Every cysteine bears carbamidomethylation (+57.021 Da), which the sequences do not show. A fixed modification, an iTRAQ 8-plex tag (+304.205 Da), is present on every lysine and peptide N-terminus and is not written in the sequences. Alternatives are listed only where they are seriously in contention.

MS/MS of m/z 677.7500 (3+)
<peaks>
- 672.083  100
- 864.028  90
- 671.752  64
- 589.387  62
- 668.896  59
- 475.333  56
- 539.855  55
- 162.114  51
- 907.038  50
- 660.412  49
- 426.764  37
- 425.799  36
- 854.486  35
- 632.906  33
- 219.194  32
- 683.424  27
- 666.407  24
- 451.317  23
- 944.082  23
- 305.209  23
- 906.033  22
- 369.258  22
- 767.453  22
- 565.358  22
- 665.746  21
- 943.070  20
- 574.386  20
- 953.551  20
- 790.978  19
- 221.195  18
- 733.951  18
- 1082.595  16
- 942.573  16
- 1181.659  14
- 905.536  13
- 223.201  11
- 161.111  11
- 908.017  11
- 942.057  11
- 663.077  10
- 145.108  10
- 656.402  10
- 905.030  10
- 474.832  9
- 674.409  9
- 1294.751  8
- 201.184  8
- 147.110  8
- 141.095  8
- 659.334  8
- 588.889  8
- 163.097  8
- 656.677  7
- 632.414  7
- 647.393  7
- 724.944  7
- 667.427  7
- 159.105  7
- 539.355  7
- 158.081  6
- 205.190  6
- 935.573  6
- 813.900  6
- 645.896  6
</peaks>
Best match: KIVEVSTTNK - very likely
PTMs: only the fixed ones | Calculated mass: 2030.2504 Da | Precursor error: -10.9 ppm | Bonds covered: 9 of 9 | Protein's organism: Phaeodactylum tricornutum
Fragment ions:
<peaks>
- 672.083  100 p-NH3^3
- 864.028  90 unknown
- 671.752  64 p-H2O^3
- 589.387  62 b5^2
- 668.896  59 unknown
- 475.333  56 b3^2
- 539.855  55 b4^2
- 162.114  51 unknown
- 907.038  50 unknown
- 660.412  49 unknown
- 426.764  37 unknown
- 425.799  36 b2^2
- 854.486  35 y5
- 632.906  33 b6^2
- 219.194  32 unknown
- 683.424  27 b7^2
- 666.407  24 y3
- 451.317  23 y1
- 944.082  23 unknown
- 305.209  23 whole tag
- 906.033  22 unknown
- 369.258  22 b1^2
- 767.453  22 y4
- 565.358  22 y2
- 665.746  21 unknown
- 943.070  20 unknown
- 574.386  20 unknown
- 953.551  20 y6
- 790.978  19 b9^2
- 221.195  18 unknown
- 733.951  18 b8^2
- 1082.595  16 y7
- 942.573  16 unknown
- 1181.659  14 y8
- 905.536  13 unknown
- 223.201  11 unknown
- 161.111  11 unknown
- 908.017  11 unknown
- 942.057  11 unknown
- 663.077  10 unknown
- 145.108  10 unknown
- 656.402  10 unknown
- 905.030  10 unknown
- 474.832  9 unknown
- 674.409  9 unknown
- 1294.751  8 y9
- 201.184  8 unknown
- 147.110  8 unknown
- 141.095  8 unknown
- 659.334  8 unknown
- 588.889  8 unknown
- 163.097  8 unknown
- 656.677  7 unknown
- 632.414  7 unknown
- 647.393  7 unknown
- 724.944  7 b8-H2O^2
- 667.427  7 unknown
- 159.105  7 unknown
- 539.355  7 unknown
- 158.081  6 unknown
- 205.190  6 unknown
- 935.573  6 unknown
- 813.900  6 unknown
- 645.896  6 unknown
</peaks>

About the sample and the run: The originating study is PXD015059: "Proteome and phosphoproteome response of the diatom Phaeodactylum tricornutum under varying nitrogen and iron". The sample was obtained from Phaeodactylum tricornutum. Experimental condition: material: cells. The digesting enzyme was trypsin. The spectra were recorded on LTQ Orbitrap Velos.